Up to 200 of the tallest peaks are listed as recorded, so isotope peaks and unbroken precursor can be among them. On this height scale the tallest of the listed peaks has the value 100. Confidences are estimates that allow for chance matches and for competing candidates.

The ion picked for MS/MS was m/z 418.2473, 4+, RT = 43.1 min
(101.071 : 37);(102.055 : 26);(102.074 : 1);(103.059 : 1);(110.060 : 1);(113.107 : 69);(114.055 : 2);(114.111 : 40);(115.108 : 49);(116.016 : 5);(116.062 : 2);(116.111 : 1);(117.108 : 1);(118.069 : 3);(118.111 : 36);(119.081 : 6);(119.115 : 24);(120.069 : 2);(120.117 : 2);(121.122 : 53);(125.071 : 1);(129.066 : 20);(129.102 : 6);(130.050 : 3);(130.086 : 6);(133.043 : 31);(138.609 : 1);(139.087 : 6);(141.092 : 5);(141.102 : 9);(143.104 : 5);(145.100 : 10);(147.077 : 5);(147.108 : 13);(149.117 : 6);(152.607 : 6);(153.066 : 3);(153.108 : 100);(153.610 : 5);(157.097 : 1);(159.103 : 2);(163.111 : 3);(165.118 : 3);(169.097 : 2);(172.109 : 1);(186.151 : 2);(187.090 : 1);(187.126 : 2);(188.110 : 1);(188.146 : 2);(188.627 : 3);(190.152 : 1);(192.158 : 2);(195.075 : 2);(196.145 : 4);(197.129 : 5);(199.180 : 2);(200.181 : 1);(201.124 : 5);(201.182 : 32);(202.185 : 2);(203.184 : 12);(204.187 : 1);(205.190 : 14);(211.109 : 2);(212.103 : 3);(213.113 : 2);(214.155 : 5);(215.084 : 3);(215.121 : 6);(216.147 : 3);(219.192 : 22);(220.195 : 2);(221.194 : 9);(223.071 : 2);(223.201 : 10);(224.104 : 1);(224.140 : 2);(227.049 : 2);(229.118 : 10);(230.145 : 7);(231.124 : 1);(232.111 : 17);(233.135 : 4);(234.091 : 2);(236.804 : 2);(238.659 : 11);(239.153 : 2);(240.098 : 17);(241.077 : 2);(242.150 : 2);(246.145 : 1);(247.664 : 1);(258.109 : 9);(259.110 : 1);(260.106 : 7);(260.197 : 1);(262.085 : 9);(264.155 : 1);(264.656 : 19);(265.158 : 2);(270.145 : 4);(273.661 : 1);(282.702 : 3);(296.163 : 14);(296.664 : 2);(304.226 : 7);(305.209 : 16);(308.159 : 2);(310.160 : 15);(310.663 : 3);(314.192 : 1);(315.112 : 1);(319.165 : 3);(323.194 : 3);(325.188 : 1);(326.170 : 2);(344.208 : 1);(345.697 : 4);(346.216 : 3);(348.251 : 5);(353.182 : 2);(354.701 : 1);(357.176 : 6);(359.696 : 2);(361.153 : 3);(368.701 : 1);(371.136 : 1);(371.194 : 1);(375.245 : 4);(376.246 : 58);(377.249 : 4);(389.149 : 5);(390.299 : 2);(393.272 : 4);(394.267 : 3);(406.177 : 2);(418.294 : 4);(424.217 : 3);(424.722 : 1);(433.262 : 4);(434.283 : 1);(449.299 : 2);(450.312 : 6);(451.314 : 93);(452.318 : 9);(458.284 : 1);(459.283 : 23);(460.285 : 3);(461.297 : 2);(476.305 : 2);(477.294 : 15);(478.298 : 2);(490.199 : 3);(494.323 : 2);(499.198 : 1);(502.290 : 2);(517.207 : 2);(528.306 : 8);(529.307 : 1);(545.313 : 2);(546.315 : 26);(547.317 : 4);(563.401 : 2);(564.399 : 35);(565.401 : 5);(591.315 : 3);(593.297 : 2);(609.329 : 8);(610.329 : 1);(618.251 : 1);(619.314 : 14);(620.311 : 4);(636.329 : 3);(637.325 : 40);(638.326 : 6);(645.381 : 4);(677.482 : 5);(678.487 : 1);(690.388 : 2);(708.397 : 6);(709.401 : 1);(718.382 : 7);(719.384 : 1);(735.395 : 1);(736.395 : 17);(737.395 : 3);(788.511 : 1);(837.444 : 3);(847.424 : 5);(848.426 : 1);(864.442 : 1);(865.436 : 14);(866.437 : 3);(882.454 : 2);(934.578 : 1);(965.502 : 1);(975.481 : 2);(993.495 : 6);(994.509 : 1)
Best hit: (+304.21)-ATC(+57.02)VEQILK(+304.21) - almost certain, 99%
Molecular formula: C59[13C]14H128N18[15N]2O21S
Share of listed intensity explained: 53%
Backbone bonds with an ion: 8 of 8
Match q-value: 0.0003
Neutral mass: 1668.960 Da
Fragment annotation: 101.07 -> Q immonium | 102.06 -> E immonium | 102.07 -> Q immonium 13C | 103.06 -> E immonium 13C | 113.11 -> tag reporter | 114.11 -> tag reporter | 115.11 -> tag reporter | 116.11 -> tag reporter | 117.11 -> tag reporter | 118.11 -> tag reporter | 119.12 -> tag reporter | 120.12 -> tag reporter | 121.12 -> tag reporter | 133.04 -> C(cam) immonium | 282.70 -> y2++ | 305.21 -> tag ion | 348.25 -> a1+ | 357.18 -> internal-VEQ | 361.15 -> internal-TC(+57.02)V | 371.14 -> internal-C(+57.02)VE-H2O | 376.25 -> b1+ | 377.25 -> b1+ 13C | 389.15 -> internal-C(+57.02)VE | 434.28 -> y1-NH3+ | 449.30 -> a2+ | 451.31 -> y1+ | 452.32 -> y1+ 13C | 459.28 -> b2-H2O+ | 460.29 -> b2-H2O+ 13C | 477.29 -> b2+ | 478.30 -> b2+ 13C | 517.21 -> internal-C(+57.02)VEQ | 564.40 -> y2+ | 565.40 -> y2+ 13C | 609.33 -> a3+ | 610.33 -> a3+ 13C | 619.31 -> b3-H2O+ | 620.31 -> b3-H2O+ 13C | 637.33 -> b3+ | 638.33 -> b3+ 13C | 677.48 -> y3+ | 678.49 -> y3+ 13C | 708.40 -> a4+ | 709.40 -> a4+ 13C | 718.38 -> b4-H2O+ | 719.38 -> b4-H2O+ 13C | 736.40 -> b4+ | 737.40 -> b4+ 13C | 788.51 -> y4-NH3+ | 837.44 -> a5+ | 847.42 -> b5-H2O+ | 848.43 -> b5-H2O+ 13C | 865.44 -> b5+ | 866.44 -> b5+ 13C | 934.58 -> y5+ | 965.50 -> a6+ | 975.48 -> b6-H2O+ | 993.50 -> b6+

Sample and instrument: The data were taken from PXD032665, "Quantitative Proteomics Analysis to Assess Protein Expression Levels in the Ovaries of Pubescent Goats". Species sampled: Capra hircus. Recorded for this sample: strain: Anhui white goat; material: ovary; itraq mix: prepubertal and pubertal ovaries. Protease: trypsin. Measured on Q Exactive HF.